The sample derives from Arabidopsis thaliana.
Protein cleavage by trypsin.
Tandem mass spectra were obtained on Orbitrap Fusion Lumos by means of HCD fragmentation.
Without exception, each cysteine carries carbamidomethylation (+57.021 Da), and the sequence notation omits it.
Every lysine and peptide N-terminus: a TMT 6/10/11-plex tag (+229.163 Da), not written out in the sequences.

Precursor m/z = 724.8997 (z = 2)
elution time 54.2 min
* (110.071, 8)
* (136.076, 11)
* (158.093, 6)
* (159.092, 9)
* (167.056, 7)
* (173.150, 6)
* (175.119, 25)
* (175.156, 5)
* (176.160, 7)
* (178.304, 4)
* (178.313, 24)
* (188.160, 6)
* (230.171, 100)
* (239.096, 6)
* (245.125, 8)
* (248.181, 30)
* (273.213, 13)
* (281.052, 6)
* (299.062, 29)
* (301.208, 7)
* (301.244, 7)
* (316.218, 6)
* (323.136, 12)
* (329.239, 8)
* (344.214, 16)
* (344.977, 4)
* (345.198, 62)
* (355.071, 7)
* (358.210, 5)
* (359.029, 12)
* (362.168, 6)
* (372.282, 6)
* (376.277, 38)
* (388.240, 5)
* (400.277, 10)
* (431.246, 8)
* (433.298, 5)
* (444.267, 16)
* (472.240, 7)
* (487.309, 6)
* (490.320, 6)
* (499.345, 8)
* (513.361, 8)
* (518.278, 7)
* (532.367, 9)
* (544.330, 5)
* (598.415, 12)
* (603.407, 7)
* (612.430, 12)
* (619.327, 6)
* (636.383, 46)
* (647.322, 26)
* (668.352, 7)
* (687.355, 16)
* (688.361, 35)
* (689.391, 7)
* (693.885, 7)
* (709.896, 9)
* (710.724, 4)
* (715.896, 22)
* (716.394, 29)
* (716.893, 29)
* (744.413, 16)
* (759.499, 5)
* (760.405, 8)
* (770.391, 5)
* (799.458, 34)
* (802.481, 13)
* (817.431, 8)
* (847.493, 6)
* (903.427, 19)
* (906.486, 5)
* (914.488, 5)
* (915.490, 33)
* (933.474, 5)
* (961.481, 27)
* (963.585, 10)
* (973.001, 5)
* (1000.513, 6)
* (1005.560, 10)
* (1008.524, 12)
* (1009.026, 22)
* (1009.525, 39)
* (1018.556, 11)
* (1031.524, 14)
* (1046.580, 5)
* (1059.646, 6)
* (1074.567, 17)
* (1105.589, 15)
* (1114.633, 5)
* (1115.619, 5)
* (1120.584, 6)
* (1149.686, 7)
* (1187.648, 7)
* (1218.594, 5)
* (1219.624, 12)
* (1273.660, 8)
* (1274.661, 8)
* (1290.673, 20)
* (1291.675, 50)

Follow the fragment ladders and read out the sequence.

Since the precursor at m/z 724.8997 has charge 2+, its neutral mass is 1447.785 Da.

The y series goes from the C-terminus, and its starting value is water plus a proton (19.018):
y1 175.119: +156.101 = R
y? 689.391: +514.272 = a stretch that the mass alone does not identify
y? 802.481: +113.090 = L/I
y? 1018.556: +216.075 = a gap that fits D + T, or E + S (order open)
y? 1105.589: +87.033 = S
From the end of the y ladder to the whole peptide (MH+): 343.20 = N with the terminal +229.16

With a proton (1.007) as the starting point, the b ladder from the N-terminus reads:
b1 344.214: +343.207 = N with the terminal +229.16
b2 431.246: +87.032 = S
b3 518.278: +87.032 = S
b4 647.322: +129.044 = E
b5 760.405: +113.083 = L/I
b6 817.431: +57.026 = G
b8 961.481: +144.050 = a gap that fits G + S (order open)
b9 1074.567: +113.086 = L/I
b10 1187.648: +113.081 = L/I
Remainder from the last b ion to MH+ minus water: 243.13 = a gap that fits R + S (order open)

b 1187.648 plus y 175.119 differs from the neutral mass plus two protons by 87.03 = S

Reading, N- to C-terminus: NSSELG[gap 144.050]LLSR (unresolved stretches are given as masses). L stands for leucine or isoleucine, which have the same mass.

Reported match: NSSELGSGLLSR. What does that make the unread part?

SG accounts for the 144.050 gap (calc. 144.053).
Peptide mass: 1447.783 Da (calculated).

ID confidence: 0.99
Explained peaks:
230.17  whole tag
345.20  y7^2
716.89  precursor-NH3^2+i
716.39  precursor-NH3^2
961.48  b8
647.32  b4
175.12  y1
715.90  precursor-H2O^2
1074.57  b9
344.21  b1
1105.59  y11
802.48  y8
1018.56  y10
760.41  b5
245.13  y2-NH3
431.25  b2
817.43  b6
1187.65  b10
518.28  b3
689.39  y7
158.09  y1-NH3
619.33  a4
316.22  a1
358.21  y3-NH3
914.49  y9-NH3